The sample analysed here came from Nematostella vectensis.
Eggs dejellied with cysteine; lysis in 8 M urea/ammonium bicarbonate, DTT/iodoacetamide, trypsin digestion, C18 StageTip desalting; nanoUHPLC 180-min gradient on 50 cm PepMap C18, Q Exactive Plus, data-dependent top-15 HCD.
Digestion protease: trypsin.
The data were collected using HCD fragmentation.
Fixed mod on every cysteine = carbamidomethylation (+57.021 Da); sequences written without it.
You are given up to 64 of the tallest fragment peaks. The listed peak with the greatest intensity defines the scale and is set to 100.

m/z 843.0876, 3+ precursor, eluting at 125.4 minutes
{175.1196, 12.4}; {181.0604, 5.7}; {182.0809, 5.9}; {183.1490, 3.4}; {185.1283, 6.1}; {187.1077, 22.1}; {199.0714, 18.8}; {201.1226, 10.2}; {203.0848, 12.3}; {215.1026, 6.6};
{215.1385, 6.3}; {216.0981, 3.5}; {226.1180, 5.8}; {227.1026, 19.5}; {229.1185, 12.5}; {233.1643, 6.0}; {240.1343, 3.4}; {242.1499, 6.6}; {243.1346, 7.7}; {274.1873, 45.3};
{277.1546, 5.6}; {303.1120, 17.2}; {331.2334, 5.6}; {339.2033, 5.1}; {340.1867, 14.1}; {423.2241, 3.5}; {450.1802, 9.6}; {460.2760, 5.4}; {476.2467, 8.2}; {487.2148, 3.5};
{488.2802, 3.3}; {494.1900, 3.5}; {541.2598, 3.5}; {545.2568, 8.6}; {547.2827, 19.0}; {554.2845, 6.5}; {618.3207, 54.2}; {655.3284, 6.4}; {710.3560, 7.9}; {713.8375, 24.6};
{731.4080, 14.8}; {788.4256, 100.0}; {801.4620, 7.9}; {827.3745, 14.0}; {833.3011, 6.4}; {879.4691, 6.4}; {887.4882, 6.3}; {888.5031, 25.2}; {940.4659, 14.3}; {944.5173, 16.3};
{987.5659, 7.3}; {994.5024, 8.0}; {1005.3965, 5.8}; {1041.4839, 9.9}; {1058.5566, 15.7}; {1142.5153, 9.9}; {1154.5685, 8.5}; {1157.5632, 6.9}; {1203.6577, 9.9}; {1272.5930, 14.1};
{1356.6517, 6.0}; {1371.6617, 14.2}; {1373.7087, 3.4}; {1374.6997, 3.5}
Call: DVPELTEQEISDLNGVGIAASDVR 0.99
Formula: C106H175N29O42; Calculated monoisotopic mass: 2526.2449 Da; Share of listed intensity explained: 57%; Bond coverage: 15 of 23; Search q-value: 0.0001; Taxon: Nematostella vectensis; Observed mass: 2526.241 Da; Order not shown by the fragments: D1-V2, P3-L5, E7-E9, S11-L13, S21-D22
Ion assignments: 175.1196 -> y1, 185.1283 -> internal IA, 187.1077 -> a2, 201.1226 -> internal IS, 215.1026 -> b2, 215.1385 -> internal LT, 227.1026 -> internal PE, 229.1185 -> internal DL, 242.1499 -> internal GIA, 243.1346 -> internal EL, 274.1873 -> y2, 340.1867 -> internal PEL, 476.2467 -> y4, 547.2827 -> y5, 554.2845 -> b5, 618.3207 -> y6, 655.3284 -> b6, 731.4080 -> y7, 788.4256 -> y8, 887.4882 -> y9, 944.5173 -> y10, 1041.4839 -> b9, 1058.5566 -> y11, 1154.5685 -> b10, 1373.7087 -> y14